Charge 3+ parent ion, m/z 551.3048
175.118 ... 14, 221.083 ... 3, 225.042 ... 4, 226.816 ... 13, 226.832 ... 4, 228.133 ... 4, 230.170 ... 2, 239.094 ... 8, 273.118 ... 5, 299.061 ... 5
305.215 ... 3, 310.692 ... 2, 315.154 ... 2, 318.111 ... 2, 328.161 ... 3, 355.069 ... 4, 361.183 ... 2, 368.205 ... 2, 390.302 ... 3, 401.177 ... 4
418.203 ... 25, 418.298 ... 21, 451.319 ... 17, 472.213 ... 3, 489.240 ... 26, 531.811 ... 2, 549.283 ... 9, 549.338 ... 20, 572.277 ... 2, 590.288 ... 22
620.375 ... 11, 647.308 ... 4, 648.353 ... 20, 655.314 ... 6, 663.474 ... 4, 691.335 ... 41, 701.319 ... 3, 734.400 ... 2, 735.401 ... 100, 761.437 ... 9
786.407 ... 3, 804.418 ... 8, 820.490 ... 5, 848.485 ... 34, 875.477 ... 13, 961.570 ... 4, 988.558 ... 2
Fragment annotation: 175.118 y1 +R; 361.183 y3 +AD; 418.203 y4 +G; 489.240 y5 +A; 590.288 y6 +T; 691.335 y7 +T; 804.418 y8 +L; 418.298 b1 +[TMTpro]-L; 549.338 b2 +M; 620.375 b3 +A; 735.401 b4 +D; 848.485 b5 +L; 961.570 b6 +L; 273.118 y2-NH3; 401.177 y4-NH3; 472.213 y5-NH3; 572.277 y6-H2O; 786.407 y8-H2O; 390.302 a1; 820.490 a5; 318.111 internal MAD; 305.215 tag ion
Call: [TMTpro]-LMADLLTTAGADR
Confidence in the match: uncertain
Runners-up: [TMTpro]-LMADLITTAGADR [uncertain]

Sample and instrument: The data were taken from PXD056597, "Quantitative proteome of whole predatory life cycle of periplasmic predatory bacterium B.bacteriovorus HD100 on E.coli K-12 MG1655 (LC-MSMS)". The sample is from Bdellovibrio bacteriovorus HD100. Recorded for this sample: strain: HD100 and K-12 MG1655; material: cell pellet; genotype: wild type; medium: Ca/HEPES buffer. Proteolytic enzyme: trypsin. Measurements were performed with Orbitrap Fusion Lumos as the instrument.